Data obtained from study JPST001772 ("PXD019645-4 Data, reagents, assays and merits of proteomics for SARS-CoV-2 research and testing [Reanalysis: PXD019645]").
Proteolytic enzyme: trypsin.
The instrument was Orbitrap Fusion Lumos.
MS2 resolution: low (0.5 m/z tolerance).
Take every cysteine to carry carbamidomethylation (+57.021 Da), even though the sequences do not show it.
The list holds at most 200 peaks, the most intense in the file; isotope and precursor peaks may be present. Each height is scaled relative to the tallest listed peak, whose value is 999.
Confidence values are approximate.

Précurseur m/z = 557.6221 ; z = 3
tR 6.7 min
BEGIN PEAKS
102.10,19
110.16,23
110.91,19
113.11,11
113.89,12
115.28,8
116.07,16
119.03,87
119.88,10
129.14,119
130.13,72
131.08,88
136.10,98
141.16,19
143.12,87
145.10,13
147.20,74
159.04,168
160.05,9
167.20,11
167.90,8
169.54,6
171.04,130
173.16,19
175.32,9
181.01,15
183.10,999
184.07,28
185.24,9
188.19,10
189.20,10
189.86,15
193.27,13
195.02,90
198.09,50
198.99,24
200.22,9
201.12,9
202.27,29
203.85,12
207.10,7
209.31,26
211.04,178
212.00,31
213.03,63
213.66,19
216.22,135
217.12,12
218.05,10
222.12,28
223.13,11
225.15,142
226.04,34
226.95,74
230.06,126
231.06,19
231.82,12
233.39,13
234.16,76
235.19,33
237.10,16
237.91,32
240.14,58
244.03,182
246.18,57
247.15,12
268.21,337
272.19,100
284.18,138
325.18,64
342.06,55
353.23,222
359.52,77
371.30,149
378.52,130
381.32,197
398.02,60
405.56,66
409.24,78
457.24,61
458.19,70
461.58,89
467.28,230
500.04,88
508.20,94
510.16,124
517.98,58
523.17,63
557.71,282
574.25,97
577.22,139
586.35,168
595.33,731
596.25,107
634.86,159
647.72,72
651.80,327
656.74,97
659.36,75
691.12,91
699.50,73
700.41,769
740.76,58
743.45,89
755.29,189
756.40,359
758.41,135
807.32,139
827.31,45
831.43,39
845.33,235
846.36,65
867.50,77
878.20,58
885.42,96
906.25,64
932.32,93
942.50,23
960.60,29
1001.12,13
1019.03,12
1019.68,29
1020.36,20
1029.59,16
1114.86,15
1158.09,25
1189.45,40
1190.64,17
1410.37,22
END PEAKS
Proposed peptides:
#1 TGIPIGLSSSYSHSHK (99%)
Molecular formula: C73H115N21O24
Mass error: +1.2 ppm
Share of listed intensity explained: 42%
Bond coverage: 14 of 15
Order not fixed by the main ion series: T1-G2
Peak identities:
y13^2+	700.41
y5	595.33
y14^2+	756.40
y12^2+	651.80
y7	845.33
y3-H2O	353.23
y11-H2O^2+	586.35
b2	159.04
y3	371.30
y5-H2O	577.22
y2	284.18
y6	758.41
y10^3+	378.52
y9^2+	510.16
y1-H2O	129.14
y5 isotope	596.25
b3	272.19
immonium Y	136.10
y4	508.20
y8	932.32
a2	131.08
y1	147.20
y7 isotope	846.36
b10^2+	457.24
y7-H2O	827.31
y11	1189.45
immonium H	110.16
y11 isotope	1190.64